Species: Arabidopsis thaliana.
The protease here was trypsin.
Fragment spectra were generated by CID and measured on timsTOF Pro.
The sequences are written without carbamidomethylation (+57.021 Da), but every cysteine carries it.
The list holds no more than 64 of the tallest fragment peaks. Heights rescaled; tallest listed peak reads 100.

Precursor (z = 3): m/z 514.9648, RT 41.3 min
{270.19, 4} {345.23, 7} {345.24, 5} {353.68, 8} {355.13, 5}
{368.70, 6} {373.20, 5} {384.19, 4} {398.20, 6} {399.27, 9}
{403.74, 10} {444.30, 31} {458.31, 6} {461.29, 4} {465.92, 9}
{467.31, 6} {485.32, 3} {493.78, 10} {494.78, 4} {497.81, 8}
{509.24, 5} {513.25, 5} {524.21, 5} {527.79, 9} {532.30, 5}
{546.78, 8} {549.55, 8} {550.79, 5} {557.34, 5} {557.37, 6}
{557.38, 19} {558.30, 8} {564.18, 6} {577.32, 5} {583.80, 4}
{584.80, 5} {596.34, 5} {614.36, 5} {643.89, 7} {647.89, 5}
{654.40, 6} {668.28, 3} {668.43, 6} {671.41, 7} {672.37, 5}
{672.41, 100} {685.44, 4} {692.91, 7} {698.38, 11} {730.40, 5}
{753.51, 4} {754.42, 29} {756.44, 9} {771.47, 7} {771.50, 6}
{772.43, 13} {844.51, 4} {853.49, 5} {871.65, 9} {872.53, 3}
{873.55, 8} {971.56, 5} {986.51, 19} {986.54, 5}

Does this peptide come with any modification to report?
No, nothing to report.

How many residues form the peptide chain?
15 amino acid residues.

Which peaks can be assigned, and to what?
{"y3+": 345.23, "y4+": 444.30, "y5+": 557.37, "y6+": 672.41, "y7+": 771.47, "y8+": 872.53, "y13++": 692.91, "b8+": 772.43, "b10+": 986.51, "y2-H2O+": 270.19, "y6-H2O+": 654.40, "b8-H2O+": 754.42, "b9-H2O+": 853.49}

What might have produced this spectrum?
GTVKVGETVDLVGLR
Estimated probability: 99%

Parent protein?
Elongation factor Tu, chloroplastic (TUFA, P17745), residues 312 to 326 (shared; other genes: 1).

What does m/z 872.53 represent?
The peak at m/z 872.53 comes from y8+, that is, the last 8 residues (TVDLVGLR), charge 1+.

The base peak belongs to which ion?
mz=672.41; ion=y6+; description=the last 6 residues (DLVGLR), charge 1+

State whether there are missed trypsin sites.
The number of missed sites is 1: after K4.